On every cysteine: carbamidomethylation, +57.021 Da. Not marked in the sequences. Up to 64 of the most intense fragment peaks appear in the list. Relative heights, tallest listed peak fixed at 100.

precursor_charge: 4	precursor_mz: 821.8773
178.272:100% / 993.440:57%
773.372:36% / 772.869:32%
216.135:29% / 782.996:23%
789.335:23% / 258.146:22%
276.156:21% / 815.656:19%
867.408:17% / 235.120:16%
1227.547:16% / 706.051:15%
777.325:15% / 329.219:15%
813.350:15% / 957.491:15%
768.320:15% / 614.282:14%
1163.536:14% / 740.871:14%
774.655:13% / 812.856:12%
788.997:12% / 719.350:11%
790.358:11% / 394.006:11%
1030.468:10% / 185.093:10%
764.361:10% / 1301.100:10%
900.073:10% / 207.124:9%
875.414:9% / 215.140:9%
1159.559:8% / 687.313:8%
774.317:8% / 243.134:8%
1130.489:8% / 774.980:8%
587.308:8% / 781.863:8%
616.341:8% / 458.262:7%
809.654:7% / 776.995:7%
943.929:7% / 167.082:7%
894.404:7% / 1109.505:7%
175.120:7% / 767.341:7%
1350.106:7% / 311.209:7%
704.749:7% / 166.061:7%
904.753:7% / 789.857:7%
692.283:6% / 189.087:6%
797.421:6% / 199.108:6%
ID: SKIEEPSVVETTHQDS(+79.97)PLPHPESTTSDEK 0.80 / SKIEEPS(+79.97)VVETTHQDSPLPHPESTTSDEK 0.10 / SKIEEPSVVET(+79.97)THQDSPLPHPESTTSDEK 0.05
Fragment annotation (first sequence):
178.272:100% unassigned / 993.440:57% y9
773.372:36% unassigned / 772.869:32% unassigned
216.135:29% b2 / 782.996:23% unassigned
789.335:23% unassigned / 258.146:22% y2-H2O
276.156:21% y2 / 815.656:19% unassigned
867.408:17% unassigned / 235.120:16% unassigned
1227.547:16% y11 / 706.051:15% unassigned
777.325:15% unassigned / 329.219:15% b3
813.350:15% unassigned / 957.491:15% unassigned
768.320:15% unassigned / 614.282:14% y11++
1163.536:14% unassigned / 740.871:14% unassigned
774.655:13% unassigned / 812.856:12% unassigned
788.997:12% unassigned / 719.350:11% b13++
790.358:11% unassigned / 394.006:11% unassigned
1030.468:10% unassigned / 185.093:10% unassigned
764.361:10% unassigned / 1301.100:10% y23++
900.073:10% y24+++ / 207.124:9% unassigned
875.414:9% b16-H3PO4++ / 215.140:9% unassigned
1159.559:8% unassigned / 687.313:8% unassigned
774.317:8% unassigned / 243.134:8% unassigned
1130.489:8% y10 / 774.980:8% unassigned
587.308:8% b5 / 781.863:8% unassigned
616.341:8% unassigned / 458.262:7% b4
809.654:7% unassigned / 776.995:7% unassigned
943.929:7% y17-H3PO4++ / 167.082:7% unassigned
894.404:7% unassigned / 1109.505:7% y20-H3PO4++
175.120:7% unassigned / 767.341:7% y7
1350.106:7% unassigned / 311.209:7% b3-H2O
704.749:7% unassigned / 166.061:7% unassigned
904.753:7% unassigned / 789.857:7% unassigned
692.283:6% unassigned / 189.087:6% unassigned
797.421:6% unassigned / 199.108:6% b2-NH3

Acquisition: Species listed for the study: Saccharomyces cerevisiae and Homo sapiens. Experimental condition: extract: phosphopeptides (Fe(III)-IMAC enrichment). Measured on Orbitrap Fusion Lumos.